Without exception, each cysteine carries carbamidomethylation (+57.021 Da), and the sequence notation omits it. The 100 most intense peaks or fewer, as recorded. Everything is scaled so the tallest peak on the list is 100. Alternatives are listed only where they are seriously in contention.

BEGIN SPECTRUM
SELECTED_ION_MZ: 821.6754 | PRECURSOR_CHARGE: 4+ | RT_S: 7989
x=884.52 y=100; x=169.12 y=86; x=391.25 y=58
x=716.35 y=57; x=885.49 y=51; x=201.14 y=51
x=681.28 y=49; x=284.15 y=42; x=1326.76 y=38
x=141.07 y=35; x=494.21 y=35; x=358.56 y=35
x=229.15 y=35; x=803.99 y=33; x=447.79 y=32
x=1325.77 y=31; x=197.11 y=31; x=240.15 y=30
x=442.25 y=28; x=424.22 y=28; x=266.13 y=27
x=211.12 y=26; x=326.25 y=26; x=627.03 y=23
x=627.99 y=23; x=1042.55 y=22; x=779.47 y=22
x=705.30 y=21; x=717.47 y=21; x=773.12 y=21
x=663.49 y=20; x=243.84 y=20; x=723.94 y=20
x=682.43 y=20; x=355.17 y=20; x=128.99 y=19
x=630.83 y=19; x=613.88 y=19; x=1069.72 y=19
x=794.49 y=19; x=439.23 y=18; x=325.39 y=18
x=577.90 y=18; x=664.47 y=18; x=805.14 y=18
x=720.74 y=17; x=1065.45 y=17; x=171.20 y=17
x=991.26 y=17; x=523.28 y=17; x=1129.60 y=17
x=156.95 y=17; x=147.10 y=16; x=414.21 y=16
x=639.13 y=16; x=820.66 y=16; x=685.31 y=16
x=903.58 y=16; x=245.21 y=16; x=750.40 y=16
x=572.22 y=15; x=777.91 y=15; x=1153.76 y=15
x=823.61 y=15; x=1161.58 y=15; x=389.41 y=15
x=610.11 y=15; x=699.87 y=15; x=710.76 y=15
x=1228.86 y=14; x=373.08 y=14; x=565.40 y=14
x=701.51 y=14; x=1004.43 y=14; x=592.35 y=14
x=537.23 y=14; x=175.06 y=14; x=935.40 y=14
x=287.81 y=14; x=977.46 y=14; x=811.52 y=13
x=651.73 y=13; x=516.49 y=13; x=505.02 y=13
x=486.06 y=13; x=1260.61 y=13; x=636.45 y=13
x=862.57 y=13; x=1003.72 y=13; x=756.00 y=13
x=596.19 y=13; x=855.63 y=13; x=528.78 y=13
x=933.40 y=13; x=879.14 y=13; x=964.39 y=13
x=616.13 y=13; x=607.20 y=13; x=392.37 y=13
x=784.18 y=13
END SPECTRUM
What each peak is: 147.10 is y1, 391.25 is y3, 716.35 is y6, 884.52 is y8, 1042.55 is y10, 1129.60 is y11, 1325.77 is y13, 1003.72 is y21++, 229.15 is b2, 977.46 is b9, 723.94 is b14++, 211.12 is b2-H2O, 1161.58 is b11-H2O, 1260.61 is b12-H2O, 201.14 is a2, 392.37 is y3 M+1, 717.47 is y6 M+1, 885.49 is y8 M+1
Leading candidate: DLEPVKT(ph)GGTTVPAAPVSSAPVSSAPAPLDPFK
Estimated confidence: tentative
Runners-up: DLEPVKTGGT(ph)TVPAAPVSSAPVSSAPAPLDPFK [speculative]; DLEPVKTGGTT(ph)VPAAPVSSAPVSSAPAPLDPFK [speculative]
Same sequence; the site is what is uncertain.
Neutral mass: 3282.672 Da

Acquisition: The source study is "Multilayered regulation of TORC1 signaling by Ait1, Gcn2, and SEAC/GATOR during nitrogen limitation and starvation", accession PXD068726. The analysed material came from Saccharomyces cerevisiae. Protease used: trypsin. Spectrometer: Orbitrap Fusion Lumos. Expect fragment mass errors of up to 0.5 m/z.